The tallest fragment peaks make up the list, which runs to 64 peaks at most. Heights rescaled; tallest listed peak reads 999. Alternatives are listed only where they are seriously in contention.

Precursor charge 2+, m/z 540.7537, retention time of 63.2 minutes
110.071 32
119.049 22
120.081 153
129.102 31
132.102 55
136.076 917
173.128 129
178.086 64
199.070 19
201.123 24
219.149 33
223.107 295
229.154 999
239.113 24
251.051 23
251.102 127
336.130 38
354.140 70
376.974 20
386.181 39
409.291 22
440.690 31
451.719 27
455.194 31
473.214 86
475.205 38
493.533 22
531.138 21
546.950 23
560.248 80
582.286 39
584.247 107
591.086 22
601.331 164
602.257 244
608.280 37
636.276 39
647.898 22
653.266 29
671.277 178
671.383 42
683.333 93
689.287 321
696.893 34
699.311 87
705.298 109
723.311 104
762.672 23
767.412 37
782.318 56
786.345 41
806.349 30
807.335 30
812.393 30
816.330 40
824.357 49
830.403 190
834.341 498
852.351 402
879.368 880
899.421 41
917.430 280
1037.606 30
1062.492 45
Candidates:
  YSFTHSEPL (prob. 99%)
Modifications: none
Precursor mass error: +0.4 ppm
Bond coverage: 8 of 8
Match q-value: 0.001
Protein's organism: Homo sapiens
Measured neutral mass: 1079.493 Da
Residues whose order the peaks leave open: none
Assignments:
* 110.071 = imm H
* 120.081 = imm F
* 132.102 = y1
* 136.076 = imm Y
* 223.107 = a2
* 229.154 = y2
* 239.113 = int TH
* 251.102 = b2
* 336.130 = int HSE-H2O
* 354.140 = int HSE
* 386.181 = int FTH
* 473.214 = int SFTH
* 475.205 = b8²⁺
* 582.286 = y5
* 608.280 = a5
* 636.276 = b5
* 683.333 = y6
* 705.298 = b6-H2O
* 723.311 = b6
* 812.393 = y7-H2O
* 824.357 = a7
* 830.403 = y7
* 834.341 = b7-H2O
* 852.351 = b7
* 899.421 = y8-H2O
* 917.430 = y8

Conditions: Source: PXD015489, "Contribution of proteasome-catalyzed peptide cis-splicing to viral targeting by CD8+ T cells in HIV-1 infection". The biological source of the sample is Homo sapiens. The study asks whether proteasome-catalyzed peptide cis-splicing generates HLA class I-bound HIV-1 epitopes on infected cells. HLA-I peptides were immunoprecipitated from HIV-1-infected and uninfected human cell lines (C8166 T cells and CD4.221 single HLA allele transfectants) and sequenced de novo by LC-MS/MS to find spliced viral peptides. Cells lysed, HLA-I complexes immunoprecipitated with W6/32, peptides acid-eluted, RP-HPLC fractionated (odd/even pools without beta2-microglobulin), label-free LC-MS/MS on Orbitrap Fusion Lumos with de novo sequencing. Experimental condition: strain: CD4.221 HLA-C*03:03 transfectant; material: B cell line cells; treatment: HIV-1 NL4-3 infection; extract: HLA class I-bound peptides (W6/32 immunoprecipitation). Enzyme field: none; sample not digested. Instrument of acquisition: Orbitrap Fusion Lumos.